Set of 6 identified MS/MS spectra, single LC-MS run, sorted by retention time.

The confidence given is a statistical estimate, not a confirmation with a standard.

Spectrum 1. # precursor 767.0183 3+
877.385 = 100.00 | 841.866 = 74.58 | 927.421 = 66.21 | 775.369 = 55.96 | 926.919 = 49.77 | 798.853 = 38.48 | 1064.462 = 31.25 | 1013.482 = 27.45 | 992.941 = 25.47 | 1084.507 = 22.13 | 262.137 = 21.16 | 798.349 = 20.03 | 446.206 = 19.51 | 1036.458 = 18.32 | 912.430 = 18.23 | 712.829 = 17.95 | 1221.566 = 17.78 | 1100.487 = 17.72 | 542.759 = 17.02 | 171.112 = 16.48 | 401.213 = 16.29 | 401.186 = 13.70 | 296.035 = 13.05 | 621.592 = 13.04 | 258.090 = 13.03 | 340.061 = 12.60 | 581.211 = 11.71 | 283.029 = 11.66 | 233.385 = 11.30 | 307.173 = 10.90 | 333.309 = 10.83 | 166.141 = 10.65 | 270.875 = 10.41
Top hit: VAGSMVASGDMAHATHPNYPER with an M+1 precursor (high)
Molecular formula: C96H148N30O32S2 | Calculated monoisotopic mass: 2297.0317 Da | Bond coverage: 11 of 21 | Measured neutral mass: 2298.033 Da (M+1 peak)
Ions assigned:
171.112 b2
401.213 y3
446.206 b5
542.759 y9^2+
775.369 y6
798.349 y14^2+
798.853 y14^2+ isotope
841.866 y15^2+
877.385 y16^2+
912.430 y7
926.919 y17^2+
927.421 y17^2+ isotope
1013.482 y8
1064.462 y20^2+
1084.507 y9
1221.566 y10

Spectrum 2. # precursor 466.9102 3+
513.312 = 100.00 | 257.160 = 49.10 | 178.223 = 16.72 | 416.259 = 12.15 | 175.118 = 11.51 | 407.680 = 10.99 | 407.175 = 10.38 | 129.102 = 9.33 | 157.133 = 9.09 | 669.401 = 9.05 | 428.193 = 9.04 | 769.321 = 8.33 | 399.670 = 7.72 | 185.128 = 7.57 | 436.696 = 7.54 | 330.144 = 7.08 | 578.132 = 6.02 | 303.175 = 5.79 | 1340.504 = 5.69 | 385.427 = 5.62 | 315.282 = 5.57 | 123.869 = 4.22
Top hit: ALAC[+57.0215]DQAGVPLQR (high)
Molecular formula: C58H99N19O19S | Calculated monoisotopic mass: 1397.7085 Da | Bond coverage: 6 of 12 | Measured neutral mass: 1397.709 Da
Ions assigned:
157.133 a2
175.118 y1
185.128 b2
257.160 y4^2+
303.175 y2
416.259 y3
513.312 y4
669.401 y6
769.321 b8-H2O

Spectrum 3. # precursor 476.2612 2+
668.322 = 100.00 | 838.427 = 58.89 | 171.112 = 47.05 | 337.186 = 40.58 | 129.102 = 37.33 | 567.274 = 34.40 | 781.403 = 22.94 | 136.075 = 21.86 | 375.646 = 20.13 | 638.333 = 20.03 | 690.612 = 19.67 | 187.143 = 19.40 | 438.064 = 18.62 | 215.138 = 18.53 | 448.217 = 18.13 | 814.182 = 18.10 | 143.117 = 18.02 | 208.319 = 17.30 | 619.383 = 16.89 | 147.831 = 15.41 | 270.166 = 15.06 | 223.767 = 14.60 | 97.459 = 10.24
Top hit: LGITTEW[+3.9949]K (fairly high)
Molecular formula: C43H70N10O14 | Calculated monoisotopic mass: 950.5073 Da | Bond coverage: 5 of 7 | Measured neutral mass: 950.508 Da
Ions assigned:
129.102 y1-H2O
143.117 a2
171.112 b2
187.143 int. IT-CO
215.138 int. IT
337.186 y2
448.217 y3-H2O
567.274 y4
668.322 y5
781.403 y6
838.427 y7

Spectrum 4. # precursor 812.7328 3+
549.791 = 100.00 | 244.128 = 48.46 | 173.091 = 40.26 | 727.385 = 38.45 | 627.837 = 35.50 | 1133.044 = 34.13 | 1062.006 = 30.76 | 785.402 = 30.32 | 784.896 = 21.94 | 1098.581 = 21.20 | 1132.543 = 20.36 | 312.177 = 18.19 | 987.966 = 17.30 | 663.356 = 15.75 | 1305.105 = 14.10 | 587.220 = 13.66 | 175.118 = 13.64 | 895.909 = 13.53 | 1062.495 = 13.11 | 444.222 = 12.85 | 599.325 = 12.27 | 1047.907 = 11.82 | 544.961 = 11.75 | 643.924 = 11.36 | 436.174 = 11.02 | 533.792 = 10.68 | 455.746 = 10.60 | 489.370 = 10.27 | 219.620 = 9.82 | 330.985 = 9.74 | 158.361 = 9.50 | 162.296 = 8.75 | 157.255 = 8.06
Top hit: TAAAFALAC[+47.9847]DQAGVPLQRYEHR (fairly high)
Molecular formula: C104H162N32O34S | Calculated monoisotopic mass: 2435.1652 Da | Bond coverage: 12 of 21 | Measured neutral mass: 2435.177 Da
Ions assigned:
173.091 b2
175.118 y1
244.128 b3
312.177 y2
444.222 b5-H2O
549.791 y8^2+
599.325 y9^2+
627.837 y10^2+
663.356 y11^2+
727.385 y12^2+
784.896 y13^2+
785.402 y13^2+ isotope
895.909 y15^2+
987.966 y17^2+
1098.581 y8
1132.543 y20^2+
1133.044 y20^2+ isotope

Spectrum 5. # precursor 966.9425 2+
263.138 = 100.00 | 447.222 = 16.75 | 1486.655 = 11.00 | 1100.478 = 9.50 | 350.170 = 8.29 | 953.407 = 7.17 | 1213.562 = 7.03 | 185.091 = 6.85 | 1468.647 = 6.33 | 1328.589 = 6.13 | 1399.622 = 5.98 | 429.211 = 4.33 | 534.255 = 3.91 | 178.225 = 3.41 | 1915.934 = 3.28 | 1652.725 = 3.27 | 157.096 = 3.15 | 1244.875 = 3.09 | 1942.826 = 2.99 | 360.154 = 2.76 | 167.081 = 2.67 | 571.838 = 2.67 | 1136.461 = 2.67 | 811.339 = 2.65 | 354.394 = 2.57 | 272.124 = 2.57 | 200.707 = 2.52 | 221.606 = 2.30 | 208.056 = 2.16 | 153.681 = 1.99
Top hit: AASPHSLC[+57.0215]EFIDASPSPF (fairly high)
Molecular formula: C86H125N21O28S | Calculated monoisotopic mass: 1931.8724 Da | Bond coverage: 8 of 17 | Measured neutral mass: 1931.870 Da
Ions assigned:
157.096 int. SP-CO
167.081 int. SP-H2O
185.091 int. SP
263.138 y2
272.124 int. SPS
350.170 y3
429.211 y4-H2O
447.222 y4
534.255 y5
953.407 b9
1100.478 b10
1213.562 b11
1328.589 b12
1399.622 b13
1468.647 b14-H2O
1486.655 b14
1652.725 b16-H2O

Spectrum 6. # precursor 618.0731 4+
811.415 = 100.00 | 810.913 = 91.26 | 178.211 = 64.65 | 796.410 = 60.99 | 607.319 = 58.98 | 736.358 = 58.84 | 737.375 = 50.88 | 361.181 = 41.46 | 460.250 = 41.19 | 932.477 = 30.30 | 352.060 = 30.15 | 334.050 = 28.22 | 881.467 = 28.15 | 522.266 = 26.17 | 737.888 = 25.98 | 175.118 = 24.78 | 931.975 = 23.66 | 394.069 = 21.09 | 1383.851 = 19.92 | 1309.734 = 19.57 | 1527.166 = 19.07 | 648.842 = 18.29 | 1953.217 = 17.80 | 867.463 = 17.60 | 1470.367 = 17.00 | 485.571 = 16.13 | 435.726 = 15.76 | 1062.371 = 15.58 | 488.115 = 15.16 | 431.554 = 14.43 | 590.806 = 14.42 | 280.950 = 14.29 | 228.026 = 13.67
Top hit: HLN[+0.9840]GVWGLGERPGVFIEFVADR (fairly high)
Molecular formula: C114H169N31O31 | Calculated monoisotopic mass: 2468.2601 Da | Bond coverage: 10 of 21 | Measured neutral mass: 2468.263 Da
Ions assigned:
175.118 y1
361.181 y3
460.250 y4
522.266 b5
607.319 y5
736.358 y6
737.375 b14^2+
796.410 y14^2+
810.913 b15^2+
811.415 b15^2+ isotope
867.463 b16^2+
881.467 y16^2+
931.975 b17^2+
932.477 b17^2+ isotope

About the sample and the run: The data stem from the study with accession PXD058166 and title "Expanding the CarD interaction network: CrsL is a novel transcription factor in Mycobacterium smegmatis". Source organism: Mycolicibacterium smegmatis. Sample conditions: material: cells; genotype: ApeB-FLAG; treatment: anhydrotetracycline induction; dose: 10 ng/mL anhydrotetracycline; time: exponential phase (6 h); medium: Middlebrook 7H9 with 0.2% glycerol and 0.05% Tween 80; extract: anti-FLAG immunoprecipitation eluate. Enzymatic digestion was performed using trypsin. Precursors were fragmented using HCD; instrument: Orbitrap Fusion Lumos.